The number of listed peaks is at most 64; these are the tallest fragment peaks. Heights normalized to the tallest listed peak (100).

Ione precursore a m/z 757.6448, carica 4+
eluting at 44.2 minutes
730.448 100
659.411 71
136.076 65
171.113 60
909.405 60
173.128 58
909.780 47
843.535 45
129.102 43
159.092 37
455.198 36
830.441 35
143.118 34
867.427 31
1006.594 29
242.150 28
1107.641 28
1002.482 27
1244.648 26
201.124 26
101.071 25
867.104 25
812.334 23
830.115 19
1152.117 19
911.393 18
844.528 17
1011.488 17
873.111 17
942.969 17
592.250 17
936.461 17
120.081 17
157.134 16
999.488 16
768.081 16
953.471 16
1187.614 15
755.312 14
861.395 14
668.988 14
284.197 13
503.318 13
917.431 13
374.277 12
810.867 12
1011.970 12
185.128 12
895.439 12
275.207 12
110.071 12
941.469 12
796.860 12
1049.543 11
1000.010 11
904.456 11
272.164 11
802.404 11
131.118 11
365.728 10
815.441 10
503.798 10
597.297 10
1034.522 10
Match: VALQQDFDIIHAHDWMTYLAGVEVKK - near certain, 99%
Chemical formula: C139H211N35O39S; Mass error: +5.8 ppm; Share of listed intensity explained: 53%; Bonds covered: 14 of 25; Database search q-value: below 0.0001; Source protein: starch synthase (Amuc_1869, B2UN72); Taxon: Akkermansia muciniphila
Assignments: immonium Q at 101.071, immonium H at 110.071, immonium F at 120.081, y1-H2O at 129.102, immonium Y at 136.076, a2 at 143.118, AL-CO internal at 157.134, immonium W at 159.092, b2 at 171.113, AL internal at 185.128, LQ internal at 242.150, y2 at 275.207, b3 at 284.197, y7^2+ at 365.728, y3 at 374.277, y4 at 503.318, y9^2+ at 503.798, b15^3+ at 597.297, y6 at 659.411, y7 at 730.448, b7 at 802.404, y8 at 843.535, b15^2+ at 895.439, b8 at 917.431, y16^2+ at 942.969, b17-H2O^2+ at 1002.482, y9 at 1006.594, b17^2+ at 1011.488, y10 at 1107.641

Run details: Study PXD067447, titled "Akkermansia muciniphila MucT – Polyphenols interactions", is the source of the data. organism=Akkermansia muciniphila ATCC BAA-835. The study examines how the gut bacterium Akkermansia muciniphila MucT adapts at the proteome level to dietary proanthocyanidins, with attention to iron acquisition and xenosiderophore uptake. Cultures were grown in basal medium with cranberry PACs, grape skin PACs, urolithin A or a vehicle control, in triplicate, and harvested after 12 and 21 hours. Sample conditions: strain: MucT (ATCC BAA-835); material: cells; medium: basal medium; treatment: vehicle control; time: 12 h. The enzyme used for digestion was trypsin. Note that the data were acquired on Orbitrap Exploris 480 with HCD fragmentation.